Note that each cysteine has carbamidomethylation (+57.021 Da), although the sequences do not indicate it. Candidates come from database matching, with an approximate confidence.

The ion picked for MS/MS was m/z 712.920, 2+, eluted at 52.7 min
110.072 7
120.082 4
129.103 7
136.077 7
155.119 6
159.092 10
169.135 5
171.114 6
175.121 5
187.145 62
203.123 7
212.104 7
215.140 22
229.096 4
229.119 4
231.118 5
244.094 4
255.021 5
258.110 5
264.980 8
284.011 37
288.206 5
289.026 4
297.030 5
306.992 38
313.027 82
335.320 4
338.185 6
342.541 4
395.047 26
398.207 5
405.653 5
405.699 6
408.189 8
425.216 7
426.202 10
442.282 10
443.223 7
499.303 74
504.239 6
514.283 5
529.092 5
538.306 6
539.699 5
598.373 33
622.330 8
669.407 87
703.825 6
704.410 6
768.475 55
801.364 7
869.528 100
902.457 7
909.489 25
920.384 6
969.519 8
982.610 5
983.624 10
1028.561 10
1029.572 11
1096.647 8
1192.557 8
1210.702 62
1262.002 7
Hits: {"TLGGNLTVAVGPLGR": "99%"}
Calculated monoisotopic mass: 1423.8147 Da; Matched intensity: 55%; Cleavages seen: 10 of 14; Protein's organism: Homo sapiens
Ions assigned: 171.114: LG internal, 175.121: y_1, 187.145: a_2, 215.140: b_2, 229.096: GGN internal, 425.216: b_5-H2O, 426.202: b_5-NH3, 442.282: y_4, 443.223: b_5, 499.303: y_5, 538.306: b_6-H2O, 598.373: y_6, 669.407: y_7, 704.410: p-NH3(2+), 768.475: y_8, 869.528: y_9, 982.610: y_10, 1096.647: y_11, 1210.702: y_13

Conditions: The sample originates from Homo sapiens. The spectra were recorded with HCD fragmentation.